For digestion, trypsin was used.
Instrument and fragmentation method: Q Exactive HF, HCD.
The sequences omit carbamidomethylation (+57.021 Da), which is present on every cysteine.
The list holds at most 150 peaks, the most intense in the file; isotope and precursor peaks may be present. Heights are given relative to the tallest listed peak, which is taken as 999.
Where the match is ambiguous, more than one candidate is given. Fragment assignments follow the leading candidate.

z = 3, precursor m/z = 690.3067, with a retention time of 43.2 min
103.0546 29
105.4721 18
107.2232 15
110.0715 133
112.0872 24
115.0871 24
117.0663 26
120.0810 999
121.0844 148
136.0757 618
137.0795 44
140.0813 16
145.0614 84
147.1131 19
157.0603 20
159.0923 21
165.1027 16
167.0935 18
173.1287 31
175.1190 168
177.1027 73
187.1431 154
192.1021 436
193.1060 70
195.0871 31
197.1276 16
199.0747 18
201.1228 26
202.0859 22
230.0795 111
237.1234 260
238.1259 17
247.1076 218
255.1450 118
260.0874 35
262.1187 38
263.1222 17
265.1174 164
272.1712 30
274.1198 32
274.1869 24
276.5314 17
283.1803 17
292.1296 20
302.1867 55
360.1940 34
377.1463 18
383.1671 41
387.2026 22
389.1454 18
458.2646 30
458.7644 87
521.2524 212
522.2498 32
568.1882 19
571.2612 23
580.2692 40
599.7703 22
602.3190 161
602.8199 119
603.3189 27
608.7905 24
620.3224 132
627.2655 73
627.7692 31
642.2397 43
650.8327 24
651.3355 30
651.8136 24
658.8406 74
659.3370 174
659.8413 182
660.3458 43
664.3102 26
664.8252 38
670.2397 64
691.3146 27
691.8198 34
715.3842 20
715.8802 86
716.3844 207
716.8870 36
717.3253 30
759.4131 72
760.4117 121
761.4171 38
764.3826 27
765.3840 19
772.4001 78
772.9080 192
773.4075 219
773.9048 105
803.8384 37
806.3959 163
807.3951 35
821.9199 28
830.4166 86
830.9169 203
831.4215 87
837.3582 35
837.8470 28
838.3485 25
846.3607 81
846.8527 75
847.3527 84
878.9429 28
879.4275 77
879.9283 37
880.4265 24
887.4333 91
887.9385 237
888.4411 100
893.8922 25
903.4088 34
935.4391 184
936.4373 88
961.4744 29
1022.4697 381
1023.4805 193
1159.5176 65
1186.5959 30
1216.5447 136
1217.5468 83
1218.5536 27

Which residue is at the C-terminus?
Arginine, i.e. R.

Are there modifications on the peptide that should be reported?
Modifications to report: none.

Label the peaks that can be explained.
175.1190 [y1 +R]; 274.1869 [y2 +V]; 521.2524 [y4 +SC]; 620.3224 [y5 +V]; 806.3959 [y6 +W]; 935.4391 [y7 +E]; 1022.4697 [y8 +S]; 1159.5176 [y9 +H]; 580.2692 [y9^2]; 1216.5447 [y10 +G]; 846.3607 [y15^2]; 265.1174 [b2 +YT]; 571.2612 [y9-H2O^2]; 599.7703 [y10-H2O^2]; 837.3582 [y15-H2O^2]; 837.8470 [y15-NH3^2]; 893.8922 [y16-H2O^2]; 247.1076 [b2-H2O]; 360.1940 [b3-H2O]; 237.1234 [a2]; 260.0874 [internal SGD]; 110.0715 [imm H]; 112.0872 [imm R-NH3]; 136.0757 [imm Y]; 159.0923 [imm W]; 137.0795 [imm Y+i]; 238.1259 [a2+i]; 807.3951 [y6+i]; 838.3485 [y15-NH3^2+i]; 936.4373 [y7+i]; 1023.4805 [y8+i]; 1217.5468 [y10+i]; 1218.5536 [y10+2i]

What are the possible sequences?
  YTISGDSEGHSEWVSCVR	0.99

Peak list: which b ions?
b2.